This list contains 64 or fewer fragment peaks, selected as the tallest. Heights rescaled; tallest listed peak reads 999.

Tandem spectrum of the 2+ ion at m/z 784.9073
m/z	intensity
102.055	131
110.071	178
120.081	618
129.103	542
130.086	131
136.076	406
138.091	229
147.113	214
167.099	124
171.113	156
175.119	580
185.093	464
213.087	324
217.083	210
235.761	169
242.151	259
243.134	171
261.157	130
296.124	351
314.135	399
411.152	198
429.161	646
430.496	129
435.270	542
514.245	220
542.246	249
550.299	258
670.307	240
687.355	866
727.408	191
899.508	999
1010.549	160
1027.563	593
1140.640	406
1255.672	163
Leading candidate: DPTDLQLVHDIFR (confidence 99%)
PTMs: none
Formula: C70H109N19O22
Calculated mass: 1567.7995 Da
Backbone bonds with an ion: 9 of 12
Species: Bacillus subtilis
Matched peaks: 175.119 y1, 435.270 y3, 550.299 y4, 687.355 y5, 899.508 y7, 1027.563 y8, 1140.640 y9, 1255.672 y10, 213.087 b2, 314.135 b3, 429.161 b4, 542.246 b5, 670.307 b6, 1010.549 y8-NH3, 296.124 b3-H2O, 411.152 b4-H2O, 185.093 a2, 217.083 int TD, 242.151 int LQ, 261.157 int IF, 110.071 imm H, 120.081 imm F

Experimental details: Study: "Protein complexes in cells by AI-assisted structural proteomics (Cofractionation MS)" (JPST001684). This one is from Bacillus subtilis subsp. subtilis str. 168. Recorded for this sample: strain: 168. Digestion enzyme: trypsin. Instrument | Q Exactive.